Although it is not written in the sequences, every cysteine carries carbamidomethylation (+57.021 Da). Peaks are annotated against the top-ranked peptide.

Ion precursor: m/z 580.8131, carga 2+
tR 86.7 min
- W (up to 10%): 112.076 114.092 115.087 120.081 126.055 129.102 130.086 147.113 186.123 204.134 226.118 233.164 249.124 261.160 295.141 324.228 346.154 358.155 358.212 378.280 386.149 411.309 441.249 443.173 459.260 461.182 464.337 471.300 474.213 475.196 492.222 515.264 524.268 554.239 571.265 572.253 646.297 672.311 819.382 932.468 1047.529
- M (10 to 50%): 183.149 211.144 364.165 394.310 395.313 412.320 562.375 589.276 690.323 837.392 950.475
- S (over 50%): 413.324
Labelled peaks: 120.081 = imm(F); 129.102 = y1-18; 130.086 = y1-17; 147.113 = y1; 183.149 = a2; 186.123 = y2-18; 204.134 = y2; 211.144 = b2; 226.118 = int PQ; 233.164 = int LF-28; 249.124 = int FT; 261.160 = int LF; 295.141 = y5(2+); 324.228 = b3; 346.154 = y3-18; 358.212 = int PLF; 364.165 = y3; 386.149 = int PQC; 443.173 = int PQCG; 459.260 = int PLFT; 471.300 = b4; 474.213 = y4-18; 475.196 = y4-17; 492.222 = y4; 515.264 = y9-18(2+); 524.268 = y9(2+); 572.253 = y5-17; 589.276 = y5; 672.311 = y6-18; 690.323 = y6; 819.382 = y7-18; 837.392 = y7; 932.468 = y8-18; 950.475 = y8; 1047.529 = y9
Shortlist:
- IPLFTPQCGK - very high, 99%
Mods: only the fixed ones
Chemical formula: C53H85N13O14S
Explained intensity: 53%
Bond coverage: 9 of 9
Order taken from the database: none

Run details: The sample material stems from Homo sapiens. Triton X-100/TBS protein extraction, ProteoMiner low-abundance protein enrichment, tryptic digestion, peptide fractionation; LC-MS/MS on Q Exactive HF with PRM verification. Sample conditions: material: liver tissue; method: LC-MS/MS, Q Exactive HF. Dissociation method: HCD.